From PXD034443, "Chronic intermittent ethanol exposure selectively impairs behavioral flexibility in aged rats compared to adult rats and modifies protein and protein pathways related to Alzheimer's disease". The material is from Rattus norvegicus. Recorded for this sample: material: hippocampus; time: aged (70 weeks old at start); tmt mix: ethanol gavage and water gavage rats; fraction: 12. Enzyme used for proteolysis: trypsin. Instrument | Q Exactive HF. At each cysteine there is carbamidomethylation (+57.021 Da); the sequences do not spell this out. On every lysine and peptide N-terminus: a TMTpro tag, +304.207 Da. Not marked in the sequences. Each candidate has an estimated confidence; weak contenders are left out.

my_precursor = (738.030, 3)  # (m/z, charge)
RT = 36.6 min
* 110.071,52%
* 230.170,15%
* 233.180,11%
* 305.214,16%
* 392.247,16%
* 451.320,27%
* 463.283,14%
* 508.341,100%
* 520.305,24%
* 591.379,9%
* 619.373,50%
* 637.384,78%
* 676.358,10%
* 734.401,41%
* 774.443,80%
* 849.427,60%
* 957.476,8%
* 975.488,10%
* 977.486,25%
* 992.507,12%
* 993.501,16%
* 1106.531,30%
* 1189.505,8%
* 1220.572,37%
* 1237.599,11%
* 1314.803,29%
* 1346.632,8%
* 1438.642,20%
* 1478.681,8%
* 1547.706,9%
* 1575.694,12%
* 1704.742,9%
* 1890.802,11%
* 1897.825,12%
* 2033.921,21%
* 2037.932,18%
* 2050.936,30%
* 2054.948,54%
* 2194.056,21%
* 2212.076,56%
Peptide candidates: {"SAGVDDQENW(diox)HEGK": 0.90}
Calculated monoisotopic mass: 2211.0689 Da
Matched intensity: 74%
Bonds covered: 13 of 13
Taxon: Rattus norvegicus
Identified fragments:
* 110.071,52% <imm(H)>
* 230.170,15% <?>
* 233.180,11% <?>
* 305.214,16% <whole tag>
* 392.247,16% <b1>
* 451.320,27% <y1>
* 463.283,14% <b2>
* 508.341,100% <y2>
* 520.305,24% <b3>
* 591.379,9% <a4>
* 619.373,50% <b4>
* 637.384,78% <y3>
* 676.358,10% <?>
* 734.401,41% <b5>
* 774.443,80% <y4>
* 849.427,60% <b6>
* 957.476,8% <?>
* 975.488,10% <y5-NH3>
* 977.486,25% <b7>
* 992.507,12% <y5>
* 993.501,16% <?>
* 1106.531,30% <b8>
* 1189.505,8% <?>
* 1220.572,37% <b9>
* 1237.599,11% <?>
* 1314.803,29% <?>
* 1346.632,8% <y8-NH3>
* 1438.642,20% <b10>
* 1478.681,8% <y9>
* 1547.706,9% <a11>
* 1575.694,12% <b11>
* 1704.742,9% <b12>
* 1890.802,11% <?>
* 1897.825,12% <?>
* 2033.921,21% <?>
* 2037.932,18% <?>
* 2050.936,30% <?>
* 2054.948,54% <?>
* 2194.056,21% <?>
* 2212.076,56% <prec>